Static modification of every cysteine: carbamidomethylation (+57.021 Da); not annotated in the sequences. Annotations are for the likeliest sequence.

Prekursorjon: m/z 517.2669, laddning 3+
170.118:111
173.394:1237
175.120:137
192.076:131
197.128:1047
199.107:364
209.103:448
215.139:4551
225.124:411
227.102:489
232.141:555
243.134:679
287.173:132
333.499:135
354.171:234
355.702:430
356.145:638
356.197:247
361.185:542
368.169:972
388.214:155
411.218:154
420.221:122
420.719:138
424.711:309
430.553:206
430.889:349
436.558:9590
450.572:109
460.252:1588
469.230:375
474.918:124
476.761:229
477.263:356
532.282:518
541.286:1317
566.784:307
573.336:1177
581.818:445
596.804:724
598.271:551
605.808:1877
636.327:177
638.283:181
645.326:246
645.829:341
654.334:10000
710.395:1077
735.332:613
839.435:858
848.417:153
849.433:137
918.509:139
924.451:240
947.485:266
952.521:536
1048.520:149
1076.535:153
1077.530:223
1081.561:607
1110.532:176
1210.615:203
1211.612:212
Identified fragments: 175.12 = y1+, 232.14 = y2+, 361.19 = y3+, 460.25 = y4+, 573.34 = y5+, 287.17 = y5++, 710.40 = y6+, 355.70 = y6++, 839.44 = y7+, 420.22 = y7++, 952.52 = y8+, 476.76 = y8++, 1081.56 = y9+, 541.29 = y9++, 1210.62 = y10+, 605.81 = y10++, 654.33 = y11++, 436.56 = y11+++, 243.13 = b2+, 469.23 = b4+, 598.27 = b5+, 411.22 = y7-H2O++, 532.28 = y9-H2O++, 596.80 = y10-H2O++, 645.33 = y11-H2O++, 225.12 = b2-H2O+, 215.14 = a2+, 199.11 = int PE-CO, 227.10 = int PE, 356.15 = int PEE, 735.33 = int PEELEH, 645.83 = y11-H2O++ isotope, 1211.61 = y10+ isotope
Sequence: Q(deam)IPEELEHLVEGR
Probability correct: 0.98
Source protein: Phenylalanine--tRNA ligase beta subunit (pheT, A0A0D8FSR6)
Location: 677-689
Taxon: Ferrimicrobium acidiphilum
Residues whose order the peaks leave open: Q1-I2

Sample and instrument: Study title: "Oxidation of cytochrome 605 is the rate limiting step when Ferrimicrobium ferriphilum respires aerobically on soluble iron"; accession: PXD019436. Sample source (organism): Ferrimicrobium acidiphilum DSM 19497. The sample: run type: fraction series; strain: DSM 19497; material: cells; fraction: basic reverse phase fraction 06. Cleavage enzyme: trypsin. MS instrument: Orbitrap Fusion | fragmentation: HCD.